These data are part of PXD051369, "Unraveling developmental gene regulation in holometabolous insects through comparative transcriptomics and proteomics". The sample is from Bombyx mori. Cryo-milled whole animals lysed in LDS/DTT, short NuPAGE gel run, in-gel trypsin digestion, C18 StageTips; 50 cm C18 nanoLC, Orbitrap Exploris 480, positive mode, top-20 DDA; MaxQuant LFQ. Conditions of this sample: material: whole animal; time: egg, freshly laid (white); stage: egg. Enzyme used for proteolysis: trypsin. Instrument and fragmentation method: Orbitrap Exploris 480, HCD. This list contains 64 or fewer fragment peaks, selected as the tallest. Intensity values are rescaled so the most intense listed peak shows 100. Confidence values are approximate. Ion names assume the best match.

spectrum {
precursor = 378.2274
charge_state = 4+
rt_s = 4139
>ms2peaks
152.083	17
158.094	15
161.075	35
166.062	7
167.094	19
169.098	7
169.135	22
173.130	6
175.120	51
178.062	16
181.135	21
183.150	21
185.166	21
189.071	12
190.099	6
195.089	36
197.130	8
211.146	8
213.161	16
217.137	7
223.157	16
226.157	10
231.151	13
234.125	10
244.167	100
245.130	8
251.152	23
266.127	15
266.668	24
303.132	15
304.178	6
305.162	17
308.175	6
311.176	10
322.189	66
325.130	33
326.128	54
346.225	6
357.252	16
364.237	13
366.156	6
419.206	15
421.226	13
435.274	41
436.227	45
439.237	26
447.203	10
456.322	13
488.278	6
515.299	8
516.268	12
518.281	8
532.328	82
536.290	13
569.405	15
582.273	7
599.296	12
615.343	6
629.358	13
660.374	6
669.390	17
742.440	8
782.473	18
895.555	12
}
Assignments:
y1-NH3 158.09
y1 175.12
internal GHA 266.13
y4 2+ 266.67
y2-H2O 304.18
y2-NH3 305.16
b6 2+ 308.18
y2 322.19
internal LHL 364.24
y3 435.27
y4-NH3 515.30
y4 532.33
b6 615.34
y5 669.39
y6 782.47
y7 895.56
Best hit: VGHALHLLHPIFR
Confidence: 99%
PTMs: none | Calculated mass: 1508.8728 Da | Share of listed intensity explained: 32% | Cleavages seen: 7 of 12 | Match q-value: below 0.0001 | Neutral mass: 1508.880 Da | Residues whose order the peaks leave open: V1-H6